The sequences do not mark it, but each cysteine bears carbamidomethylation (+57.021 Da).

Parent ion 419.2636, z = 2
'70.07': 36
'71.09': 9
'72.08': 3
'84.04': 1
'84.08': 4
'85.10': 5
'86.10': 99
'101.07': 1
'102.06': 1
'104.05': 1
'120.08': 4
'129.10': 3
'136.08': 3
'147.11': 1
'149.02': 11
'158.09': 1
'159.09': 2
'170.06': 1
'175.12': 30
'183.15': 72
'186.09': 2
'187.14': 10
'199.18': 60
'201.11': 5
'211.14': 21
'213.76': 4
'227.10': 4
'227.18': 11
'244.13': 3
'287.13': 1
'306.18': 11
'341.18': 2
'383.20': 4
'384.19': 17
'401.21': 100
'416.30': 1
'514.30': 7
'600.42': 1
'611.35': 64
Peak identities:
175.12 → y1 +R
401.21 → y3 +PE
514.30 → y4 +I
611.35 → y5 +P
306.18 → y5++
227.18 → b2 +LL
158.09 → y1-NH3
287.13 → y2-NH3
383.20 → y3-H2O
384.19 → y3-NH3
199.18 → a2
183.15 → LP-CO internal
211.14 → LP internal
227.10 → PE internal
70.07 → imm P
84.04 → imm E-H2O
86.10 → imm L/I
102.06 → imm E
Proposed peptide: LLPIPER
Confidence: strong, 95%
Modifications: none; Calculated mass: 836.5120 Da; Matched intensity: 87%; Cleavages seen: 4 of 6; Source protein: Salivary lipocalin (DPMN_165829, A0A9D4IX11); Residues: 99-105; Organism: Dreissena polymorpha; Observed mass: 836.513 Da

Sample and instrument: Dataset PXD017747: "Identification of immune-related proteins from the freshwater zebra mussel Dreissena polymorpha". The biological source of the sample is Dreissena polymorpha. Proteolysis: trypsin. The instrument was Q Exactive HF.